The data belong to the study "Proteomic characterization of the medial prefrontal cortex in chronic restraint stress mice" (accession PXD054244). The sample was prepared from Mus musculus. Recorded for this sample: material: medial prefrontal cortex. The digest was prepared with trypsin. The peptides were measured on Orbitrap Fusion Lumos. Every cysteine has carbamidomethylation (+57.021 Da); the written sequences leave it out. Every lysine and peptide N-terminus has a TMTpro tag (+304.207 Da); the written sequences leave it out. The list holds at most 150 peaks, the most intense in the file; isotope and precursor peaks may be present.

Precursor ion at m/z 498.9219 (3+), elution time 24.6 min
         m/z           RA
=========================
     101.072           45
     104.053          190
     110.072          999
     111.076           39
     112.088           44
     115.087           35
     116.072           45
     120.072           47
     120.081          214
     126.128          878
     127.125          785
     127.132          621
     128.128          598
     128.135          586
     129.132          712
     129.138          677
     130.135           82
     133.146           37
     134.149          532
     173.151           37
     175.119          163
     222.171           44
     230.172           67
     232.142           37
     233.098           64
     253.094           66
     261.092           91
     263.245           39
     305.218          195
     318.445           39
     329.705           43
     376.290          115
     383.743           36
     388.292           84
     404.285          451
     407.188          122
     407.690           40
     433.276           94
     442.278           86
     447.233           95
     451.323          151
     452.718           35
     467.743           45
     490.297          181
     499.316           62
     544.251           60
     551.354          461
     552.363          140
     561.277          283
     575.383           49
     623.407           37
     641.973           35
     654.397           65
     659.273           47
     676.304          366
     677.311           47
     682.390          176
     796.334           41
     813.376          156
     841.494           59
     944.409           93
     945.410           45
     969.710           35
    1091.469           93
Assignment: VFMHDNSQGR
Conf.: confident, 99%
Also possible: -
Modifications: only the fixed ones | Formula: C57[13C]7H100N18[15N]2O19S | Precursor mass error: +4.6 ppm | Share of listed intensity explained: 86% | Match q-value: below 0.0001 | Organism: Mus musculus | Order not fixed by the main ion series: S7-Q8
Peak labels: 110.072 -> imm(H); 126.128 -> tag reporter; 127.125 -> tag reporter; 129.132 -> tag reporter; 129.138 -> tag reporter; 127.132 -> tag reporter; 128.128 -> tag reporter; 128.135 -> tag reporter; 134.149 -> tag reporter; 551.354 -> b2; 404.285 -> b1; 676.304 -> y6; 561.277 -> y5; 120.081 -> imm(F); 305.218 -> tag ion; 104.053 -> imm(M); 682.390 -> b3; 175.119 -> y1; 813.376 -> y7; 407.188 -> y7²⁺; 376.290 -> a1; 447.233 -> y4; 1091.469 -> y9; 944.409 -> y8; 130.135 -> tag reporter; 253.094 -> internal-HD; 654.397 -> a3; 544.251 -> y5-NH3; 659.273 -> y6-NH3; 677.311 -> y6 iso1; 101.072 -> imm(Q); 467.743 -> b5²⁺; 945.410 -> y8 iso1; 112.088 -> imm(R-NH3); 796.334 -> y7-NH3; 407.690 -> y7²⁺ iso1; 111.076 -> imm(H) iso1; 232.142 -> y2; 133.146 -> tag reporter